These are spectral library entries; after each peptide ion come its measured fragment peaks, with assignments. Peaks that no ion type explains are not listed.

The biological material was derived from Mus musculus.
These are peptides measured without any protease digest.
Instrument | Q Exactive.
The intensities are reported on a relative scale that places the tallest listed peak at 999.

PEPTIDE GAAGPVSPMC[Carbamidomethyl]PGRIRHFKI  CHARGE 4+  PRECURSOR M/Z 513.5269
101.071 = 97 "a(2)+",
104.053 = 17 "imm. M",
110.072 = 33 "imm. H",
120.081 = 41 "imm. F",
127.087 = 66 "int GP-CO",
129.066 = 120 "b(2)+",
155.081 = 132 "int GP",
169.133 = 137 "int PV-CO",
187.108 = 14 "int VS",
197.128 = 50 "int PV",
200.103 = 36 "b(3)+",
226.118 = 26 "int AGP",
229.127 = 14 "a(4)+",
254.149 = 19 "int GPV",
257.123 = 19 "b(4)+",
284.160 = 25 "int PVS",
341.182 = 11 "int GPVS",
544.326 = 11 "y(4)+",
1106.651 = 15 "y(9)-NH3+",
1123.691 = 51 "y(9)+",
1283.709 = 94 "y(10)+",
1414.753 = 114 "y(11)+",
1494.779 = 137 "y(12)-NH3+",
1511.806 = 689 "y(12)+",
1580.826 = 13 "y(13)-H2O+",
1581.815 = 81 "y(13)-NH3+",
1598.837 = 999 "y(13)+",
1680.884 = 31 "y(14)-NH3+",
1697.906 = 285 "y(14)+",
1776.944 = 26 "y(15)-H2O+",
1794.968 = 169 "y(15)+",
1833.986 = 14 "y(16)-H2O+"
Assignment confidence: confident